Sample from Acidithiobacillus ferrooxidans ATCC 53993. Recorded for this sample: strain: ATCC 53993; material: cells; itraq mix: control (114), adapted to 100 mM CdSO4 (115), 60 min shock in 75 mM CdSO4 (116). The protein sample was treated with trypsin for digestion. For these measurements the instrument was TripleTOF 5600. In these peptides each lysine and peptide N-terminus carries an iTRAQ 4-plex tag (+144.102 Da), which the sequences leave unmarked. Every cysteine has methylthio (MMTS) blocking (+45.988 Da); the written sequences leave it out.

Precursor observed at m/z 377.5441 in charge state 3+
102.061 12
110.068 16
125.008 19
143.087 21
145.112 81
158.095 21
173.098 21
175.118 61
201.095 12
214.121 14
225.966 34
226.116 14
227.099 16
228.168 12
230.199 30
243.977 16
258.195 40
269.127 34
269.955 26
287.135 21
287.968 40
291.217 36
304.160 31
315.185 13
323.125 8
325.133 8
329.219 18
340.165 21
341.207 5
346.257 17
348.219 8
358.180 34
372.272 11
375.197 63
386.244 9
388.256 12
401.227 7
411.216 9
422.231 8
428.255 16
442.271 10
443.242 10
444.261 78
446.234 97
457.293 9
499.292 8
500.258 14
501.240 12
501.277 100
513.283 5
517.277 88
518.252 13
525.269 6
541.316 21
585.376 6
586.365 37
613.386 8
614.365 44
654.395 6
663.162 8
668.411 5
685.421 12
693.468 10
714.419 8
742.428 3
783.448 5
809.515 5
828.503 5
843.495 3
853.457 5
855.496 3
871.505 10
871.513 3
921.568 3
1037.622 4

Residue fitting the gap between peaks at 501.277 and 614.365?
A gap of 113.088 fits leucine or isoleucine (L/I), residue mass 113.084.

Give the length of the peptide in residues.
A total of 10 residues.

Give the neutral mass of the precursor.
The value is 1129.610 Da, the product of (m/z − 1.00728) and 3.

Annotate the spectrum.
158.095 -> y1-NH3, 175.118 -> y1, 230.199 -> a1, 258.195 -> b1, 287.135 -> y2-NH3, 304.160 -> y2, 375.197 -> y3, 444.261 -> b3, 446.234 -> y4, 501.277 -> b4, 517.277 -> y5, 586.365 -> a5, 614.365 -> b5

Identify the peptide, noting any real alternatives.
IADGLAAAER 99%